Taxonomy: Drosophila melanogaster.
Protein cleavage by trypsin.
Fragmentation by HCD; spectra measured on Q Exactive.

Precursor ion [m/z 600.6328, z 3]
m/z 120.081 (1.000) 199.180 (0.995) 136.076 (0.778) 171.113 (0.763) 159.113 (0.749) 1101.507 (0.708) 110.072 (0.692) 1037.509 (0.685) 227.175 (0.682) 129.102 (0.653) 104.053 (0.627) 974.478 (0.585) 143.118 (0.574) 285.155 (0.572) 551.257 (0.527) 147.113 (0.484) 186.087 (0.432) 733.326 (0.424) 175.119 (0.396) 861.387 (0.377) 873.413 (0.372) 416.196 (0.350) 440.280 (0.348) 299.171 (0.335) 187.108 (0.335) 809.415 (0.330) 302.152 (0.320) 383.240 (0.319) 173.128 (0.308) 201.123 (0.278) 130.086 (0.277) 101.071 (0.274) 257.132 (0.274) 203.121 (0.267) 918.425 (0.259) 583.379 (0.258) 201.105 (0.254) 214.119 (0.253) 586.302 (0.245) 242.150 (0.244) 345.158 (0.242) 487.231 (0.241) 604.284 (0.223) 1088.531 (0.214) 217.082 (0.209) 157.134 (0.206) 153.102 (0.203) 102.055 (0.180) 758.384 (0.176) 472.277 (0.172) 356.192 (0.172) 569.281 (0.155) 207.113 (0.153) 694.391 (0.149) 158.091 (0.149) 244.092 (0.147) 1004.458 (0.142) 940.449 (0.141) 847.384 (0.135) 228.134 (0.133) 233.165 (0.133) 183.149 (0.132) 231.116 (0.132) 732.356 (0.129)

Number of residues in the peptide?
Its length is 16 residues.

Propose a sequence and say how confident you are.
VAMVNAIPMN(deam)M(ox)LDHVK
P(correct): 0.98

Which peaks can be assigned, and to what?
104.053,Imm-M
110.072,Imm-H
129.102,y(1)-H2O
130.086,y(1)-NH3
143.118,a(2)
147.113,y(1)
153.102,b(2)-H2O
171.113,b(2)
285.155,VNA internal
299.171,NAI internal
302.152,b(3)
345.158,MVN internal
383.240,y(3)
416.196,AMVN internal
551.257,y(9)++
569.281,b(6)-NH3
586.302,b(6)
694.391,y(6)-CH4SO
758.384,y(6)
809.415,y(7)-CH4SO
873.413,y(7)
940.449,y(8)-CH4SO
1004.458,y(8)
1037.509,y(9)-CH4SO
1101.507,y(9)

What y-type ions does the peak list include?
y1, y3, y6, y7, y8 and y9.

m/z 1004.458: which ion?
You are looking at y(8) at m/z 1004.458, which corresponds to the last 8 residues (MNMLDHVK), charge 1+.